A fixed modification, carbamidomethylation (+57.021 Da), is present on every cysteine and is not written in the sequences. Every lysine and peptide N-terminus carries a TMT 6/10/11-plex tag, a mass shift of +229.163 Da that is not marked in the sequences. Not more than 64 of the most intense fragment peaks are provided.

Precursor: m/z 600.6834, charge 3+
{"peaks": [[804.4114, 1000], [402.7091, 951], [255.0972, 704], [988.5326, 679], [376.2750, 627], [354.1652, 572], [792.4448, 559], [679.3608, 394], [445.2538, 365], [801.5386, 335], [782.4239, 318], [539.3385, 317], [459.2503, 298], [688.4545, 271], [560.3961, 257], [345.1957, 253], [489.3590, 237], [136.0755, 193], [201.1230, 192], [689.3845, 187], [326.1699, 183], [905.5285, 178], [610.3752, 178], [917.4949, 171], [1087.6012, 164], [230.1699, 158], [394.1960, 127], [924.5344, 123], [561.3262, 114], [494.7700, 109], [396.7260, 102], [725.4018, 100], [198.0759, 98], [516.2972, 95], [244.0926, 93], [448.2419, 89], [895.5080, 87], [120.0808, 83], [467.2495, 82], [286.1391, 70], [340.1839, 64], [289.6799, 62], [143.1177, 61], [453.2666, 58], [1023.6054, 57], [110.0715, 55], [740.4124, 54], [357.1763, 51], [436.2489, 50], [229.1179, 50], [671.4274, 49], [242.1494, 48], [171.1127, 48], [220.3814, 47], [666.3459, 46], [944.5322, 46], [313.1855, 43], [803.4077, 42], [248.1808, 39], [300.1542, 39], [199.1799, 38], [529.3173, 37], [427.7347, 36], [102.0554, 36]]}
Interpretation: SAAGYLILGDAYK, probability 0.99
Modifications: only the fixed ones
Elemental formula: C78[13C]8H136N16[15N]2O23
Monoisotopic mass: 1799.0235 Da
Precursor mass error: +2.7 ppm
Cleavages seen: 9 of 12
Protein match: Histidine kinase (DQK91_03075, A0A6P1ZKP8)
Protein positions: 188-200
Termini: one end was not made by the enzyme
Residues whose order the peaks leave open: S1-G4
Assignments:
y1: 376.2750
b6: 792.4448
b5: 679.3608
y5: 782.4239
y2: 539.3385
immonium Y: 136.0755
b7: 905.5285
y3: 610.3752
intact tag: 230.1699
y4: 725.4018
b4: 516.2972
int. GDA: 244.0926
y6: 895.5080
int. LGD: 286.1391
int. LGDA: 357.1763

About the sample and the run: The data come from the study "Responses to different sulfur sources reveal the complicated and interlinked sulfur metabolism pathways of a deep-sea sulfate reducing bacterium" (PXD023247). Sample species: Oceanidesulfovibrio marinus. Recorded for this sample: run type: fraction series; strain: CS1; material: cells. Digestion protease: trypsin. Mass spectrometer Q Exactive Plus, fragmentation HCD.